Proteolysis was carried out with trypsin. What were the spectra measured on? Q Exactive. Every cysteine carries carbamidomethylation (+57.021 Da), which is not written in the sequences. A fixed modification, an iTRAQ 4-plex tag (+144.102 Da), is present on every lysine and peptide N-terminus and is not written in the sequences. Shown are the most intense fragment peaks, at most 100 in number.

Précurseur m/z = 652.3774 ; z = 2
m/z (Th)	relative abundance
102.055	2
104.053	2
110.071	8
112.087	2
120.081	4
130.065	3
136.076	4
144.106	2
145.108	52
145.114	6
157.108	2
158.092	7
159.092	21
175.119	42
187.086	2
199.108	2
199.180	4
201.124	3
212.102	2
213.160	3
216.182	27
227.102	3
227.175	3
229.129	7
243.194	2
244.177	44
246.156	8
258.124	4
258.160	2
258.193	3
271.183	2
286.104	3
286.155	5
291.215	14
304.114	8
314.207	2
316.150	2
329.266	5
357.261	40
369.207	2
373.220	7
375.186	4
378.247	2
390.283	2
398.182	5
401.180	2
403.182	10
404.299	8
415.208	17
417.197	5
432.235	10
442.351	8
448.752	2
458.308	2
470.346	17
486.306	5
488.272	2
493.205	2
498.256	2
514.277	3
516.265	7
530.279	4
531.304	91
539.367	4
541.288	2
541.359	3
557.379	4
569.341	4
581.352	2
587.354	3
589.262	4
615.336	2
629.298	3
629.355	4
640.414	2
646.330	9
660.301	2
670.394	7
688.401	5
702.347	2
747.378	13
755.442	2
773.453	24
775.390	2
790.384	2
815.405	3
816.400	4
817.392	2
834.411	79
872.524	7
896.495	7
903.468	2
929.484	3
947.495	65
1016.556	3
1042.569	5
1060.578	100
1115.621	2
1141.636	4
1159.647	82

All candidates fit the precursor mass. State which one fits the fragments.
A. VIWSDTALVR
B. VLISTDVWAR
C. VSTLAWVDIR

VLISTDVWAR, labeled B. Looking at matched b and y ions, we get 6 for A, 15 for B and 4 for C.

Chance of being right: 0.99
Identified fragments:
R-NH3 immonium: 112.087
tag ion: 145.108
y1-H2O: 157.108
y1-NH3: 158.092
W immonium: 159.092
y1: 175.119
LI-CO internal: 199.180
IS internal: 201.124
a1: 216.182
LI internal: 227.175
y2-NH3: 229.129
b1: 244.177
y2: 246.156
WA internal: 258.124
VW-CO internal: 258.160
STD-H2O internal: 286.104
VW internal: 286.155
STD internal: 304.114
LIS internal: 314.207
TDV internal: 316.150
a2: 329.266
b2: 357.261
DVW internal: 401.180
STDV internal: 403.182
y3-NH3: 415.208
ISTD internal: 417.197
y3: 432.235
a3: 442.351
b3: 470.346
y4-NH3: 514.277
y4: 531.304
b4-H2O: 539.367
b4: 557.379
y5-NH3: 629.298
b5-H2O: 640.414
y5: 646.330
y6: 747.378
b6-H2O: 755.442
b6: 773.453
y7-H2O: 816.400
y7-NH3: 817.392
y7: 834.411
b7: 872.524
y8-H2O: 929.484
y8: 947.495
y9-H2O: 1042.569
y9: 1060.578